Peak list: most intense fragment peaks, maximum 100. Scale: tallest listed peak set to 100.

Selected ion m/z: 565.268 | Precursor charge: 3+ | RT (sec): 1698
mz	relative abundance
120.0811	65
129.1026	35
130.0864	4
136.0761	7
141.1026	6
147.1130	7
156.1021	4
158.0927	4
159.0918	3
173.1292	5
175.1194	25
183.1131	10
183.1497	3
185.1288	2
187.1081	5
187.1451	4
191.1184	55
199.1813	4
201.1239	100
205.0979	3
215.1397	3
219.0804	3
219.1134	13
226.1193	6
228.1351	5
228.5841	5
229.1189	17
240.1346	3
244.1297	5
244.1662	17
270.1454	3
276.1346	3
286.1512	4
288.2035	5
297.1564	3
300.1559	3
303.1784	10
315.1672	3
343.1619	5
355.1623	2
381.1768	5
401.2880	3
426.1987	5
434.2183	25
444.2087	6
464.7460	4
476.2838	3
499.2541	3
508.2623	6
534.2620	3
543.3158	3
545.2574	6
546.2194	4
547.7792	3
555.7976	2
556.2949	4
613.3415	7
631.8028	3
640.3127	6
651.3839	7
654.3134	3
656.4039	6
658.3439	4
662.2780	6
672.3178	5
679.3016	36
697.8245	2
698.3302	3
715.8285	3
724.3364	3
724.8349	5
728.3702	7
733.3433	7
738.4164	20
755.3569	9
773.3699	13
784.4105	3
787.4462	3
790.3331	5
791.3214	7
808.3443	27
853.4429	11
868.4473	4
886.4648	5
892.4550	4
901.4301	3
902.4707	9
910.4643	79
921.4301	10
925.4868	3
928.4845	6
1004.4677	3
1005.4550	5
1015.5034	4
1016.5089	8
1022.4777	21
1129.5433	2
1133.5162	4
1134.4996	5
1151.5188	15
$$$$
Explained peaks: 175.1194: y1 +R, 303.1784: y2 +Q, 434.2183: y3 +M, 679.3016: y5 +NM, 808.3443: y6 +E, 921.4301: y7 +L, 1022.4777: y8 +T, 1151.5188: y9 +E, 640.3127: y10^2 +K, 697.8245: y11^2 +D, 733.3433: y12^2 +A, 229.1189: b2 +DL, 300.1559: b3 +A, 672.3178: b6 +DKE, 773.3699: b7 +T, 1015.5034: b9 +LE, 1129.5433: b10 +N, 158.0927: y1-NH3, 286.1512: y2-NH3, 662.2780: y5-NH3, 790.3331: y6-H2O, 791.3214: y6-NH3, 1004.4677: y8-H2O, 1005.4550: y8-NH3, 1133.5162: y9-H2O, 1134.4996: y9-NH3, 631.8028: y10-NH3^2, 724.3364: y12-H2O^2, 724.8349: y12-NH3^2, 654.3134: b6-H2O, 755.3569: b7-H2O, 868.4473: b8-H2O, 201.1239: a2, 185.1288: LA internal, 187.1451: TL-CO internal, 215.1397: TL internal, 244.1297: DK internal, 315.1672: ADK internal, 444.2087: ADKE internal, 698.3302: y11^2 iso1
Call: DLADKETLENMMQR
Certainty: confident, 99%
Chemical formula: C68H116N20O26S2; Theoretical neutral mass: 1692.7811 Da; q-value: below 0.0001; From protein: Citron Rho-interacting kinase (CIT, O14578); Position in protein: 735-748; Taxon: Homo sapiens; Order taken from the database: D1-L2

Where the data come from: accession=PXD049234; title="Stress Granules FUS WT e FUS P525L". The sample was prepared from Homo sapiens. Sample conditions: material: stress granule immunoprecipitate; genotype: FUS wild type; treatment: anti-GFP pull-down (GFP-G3BP1); stress: sodium arsenite 0.5 mM. Cleaved with trypsin. Run on Orbitrap Exploris 480, fragmented with HCD.